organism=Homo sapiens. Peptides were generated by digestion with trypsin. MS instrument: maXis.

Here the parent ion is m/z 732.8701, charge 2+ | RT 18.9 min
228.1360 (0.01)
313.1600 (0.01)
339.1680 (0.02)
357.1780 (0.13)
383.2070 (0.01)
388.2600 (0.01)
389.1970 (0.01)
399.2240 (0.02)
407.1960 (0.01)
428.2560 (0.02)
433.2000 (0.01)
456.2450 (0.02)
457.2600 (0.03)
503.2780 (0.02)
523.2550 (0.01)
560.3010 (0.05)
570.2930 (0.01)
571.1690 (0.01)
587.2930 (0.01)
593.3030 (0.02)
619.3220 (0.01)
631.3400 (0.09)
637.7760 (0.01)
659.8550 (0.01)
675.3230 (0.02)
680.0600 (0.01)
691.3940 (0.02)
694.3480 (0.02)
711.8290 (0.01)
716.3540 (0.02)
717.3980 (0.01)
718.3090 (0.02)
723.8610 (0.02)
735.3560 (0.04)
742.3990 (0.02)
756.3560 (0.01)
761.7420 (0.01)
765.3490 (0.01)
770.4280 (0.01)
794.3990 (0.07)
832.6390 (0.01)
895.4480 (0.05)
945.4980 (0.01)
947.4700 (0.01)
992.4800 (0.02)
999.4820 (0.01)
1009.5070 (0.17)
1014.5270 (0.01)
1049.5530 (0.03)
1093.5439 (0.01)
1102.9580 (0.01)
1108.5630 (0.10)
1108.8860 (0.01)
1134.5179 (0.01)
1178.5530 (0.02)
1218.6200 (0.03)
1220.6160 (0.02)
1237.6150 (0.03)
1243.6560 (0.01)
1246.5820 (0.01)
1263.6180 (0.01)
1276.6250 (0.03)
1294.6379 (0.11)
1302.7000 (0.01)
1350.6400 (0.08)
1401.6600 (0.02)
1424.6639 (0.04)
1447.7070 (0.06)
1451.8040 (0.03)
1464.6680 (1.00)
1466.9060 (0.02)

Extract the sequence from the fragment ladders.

Given a precursor m/z of 732.8701 and a charge of 2+, the neutral mass equals 1463.726 Da.

With water plus a proton (19.018) as the starting point, the y ladder from the C-terminus reads:
y 388.2600: +369.2422 = a stretch that the mass alone does not identify
y 503.2780: +115.0180 = D
y 560.3010: +57.0230 = G
y 631.3400: +71.0390 = A
y 794.3990: +163.0590 = Y
y 895.4480: +101.0490 = T
y 1009.5070: +114.0590 = N
y 1108.5630: +99.0560 = V
y 1237.6150: +129.0520 = E
y 1294.6379: +57.0229 = G
What remains between the final y ion and the whole peptide (MH+)? 170.10 = L/I with the terminal +57.02

b ions in order from the N-terminus, measured from a proton (1.007):
b2 228.1360: +227.1287 = a mass that would fit A + R, or L/I + N, or Q + V
b3 357.1780: +129.0420 = E
b4 456.2450: +99.0670 = V
b5 570.2930: +114.0480 = N

Together the steps give (cam)-LGEVNTYAGD[369.2422 Da], with each open stretch written as its mass. Leu and Ile weigh the same, so both are written L.

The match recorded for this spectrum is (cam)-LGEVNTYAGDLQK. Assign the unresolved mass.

The gap of 369.2422 is LQK, calculated 369.238.
Peptide mass: 1463.726 Da (calculated).

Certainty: good
Ions assigned:
m/z 1009.5070: y9
m/z 357.1780: b3
m/z 1294.6379: y12
m/z 1108.5630: y10
m/z 631.3400: y6
m/z 794.3990: y7
m/z 895.4480: y8
m/z 560.3010: y5
m/z 1237.6150: y11
m/z 1276.6250: y12-H2O
m/z 723.8610: p-H2O++
m/z 992.4800: y9-NH3
m/z 456.2450: b4
m/z 503.2780: y4
m/z 339.1680: b3-H2O
m/z 388.2600: y3
m/z 228.1360: b2
m/z 389.1970: y7-NH3++
m/z 570.2930: b5